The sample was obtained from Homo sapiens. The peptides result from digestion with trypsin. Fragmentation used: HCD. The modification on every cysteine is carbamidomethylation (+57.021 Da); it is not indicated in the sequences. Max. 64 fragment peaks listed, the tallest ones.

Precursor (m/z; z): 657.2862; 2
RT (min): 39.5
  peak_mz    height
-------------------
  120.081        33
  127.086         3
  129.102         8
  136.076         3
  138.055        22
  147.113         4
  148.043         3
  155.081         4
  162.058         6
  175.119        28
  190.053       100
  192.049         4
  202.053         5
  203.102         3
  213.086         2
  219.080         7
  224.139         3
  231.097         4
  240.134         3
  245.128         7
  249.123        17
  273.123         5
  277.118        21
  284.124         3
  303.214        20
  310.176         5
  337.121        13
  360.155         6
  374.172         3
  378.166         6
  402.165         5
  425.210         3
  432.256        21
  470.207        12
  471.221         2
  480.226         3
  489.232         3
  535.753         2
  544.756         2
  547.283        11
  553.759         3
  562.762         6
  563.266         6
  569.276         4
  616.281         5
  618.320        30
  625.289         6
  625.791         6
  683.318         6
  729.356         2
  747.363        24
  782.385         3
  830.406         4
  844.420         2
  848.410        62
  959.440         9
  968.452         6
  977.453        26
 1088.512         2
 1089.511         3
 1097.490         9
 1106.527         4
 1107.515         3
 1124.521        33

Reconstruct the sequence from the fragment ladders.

The precursor ion at m/z 657.2862 carries charge 2+, so its neutral mass is 1312.558 Da.

With water plus a proton (19.018) as the starting point, the y ladder from the C-terminus reads:
y1 175.119: +156.101 = R
y2 303.214: +128.095 = K
y3 432.256: +129.042 = E
y4 547.283: +115.027 = D
y5 618.320: +71.037 = A
y6 747.363: +129.043 = E
y7 848.410: +101.047 = T
y8 977.453: +129.043 = E
y9 1124.521: +147.068 = F
From the last y ion to the whole peptide (MH+): 189.04 = M(+15.99) with the terminal +42.01

b ions: N-terminus first, starting mass one proton (1.007):
b1 190.053: +189.046 = M(+15.99) with the terminal +42.01
b2 337.121: +147.068 = F

The matched sequence, [Acetyl]-M[Oxidation]FETEADEKR, has a theoretical mass of 1312.561 Da.

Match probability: 0.99
Explained peaks: immonium F = 120.08, a1 = 162.06, y1 = 175.12, b1 = 190.05, int. ET-CO = 203.10, int. ET-H2O = 213.09, int. ET = 231.10, int. FE-CO = 249.12, b2-CH4SO = 273.12, int. FE = 277.12, y2 = 303.21, b2 = 337.12, int. FET-H2O = 360.16, int. FET = 378.17, b3-CH4SO = 402.17, y3 = 432.26, y8-H2O²⁺ = 480.23, y8²⁺ = 489.23, y4 = 547.28, y9-H2O²⁺ = 553.76, y9²⁺ = 562.76, y9²⁺ M+1 = 563.27, y5 = 618.32, p-CH4SO²⁺ = 625.29, p-CH4SO²⁺ M+1 = 625.79, y6-H2O = 729.36, y6 = 747.36, y7-H2O = 830.41, y7 = 848.41, y8-H2O = 959.44, y8 = 977.45, y9 = 1124.52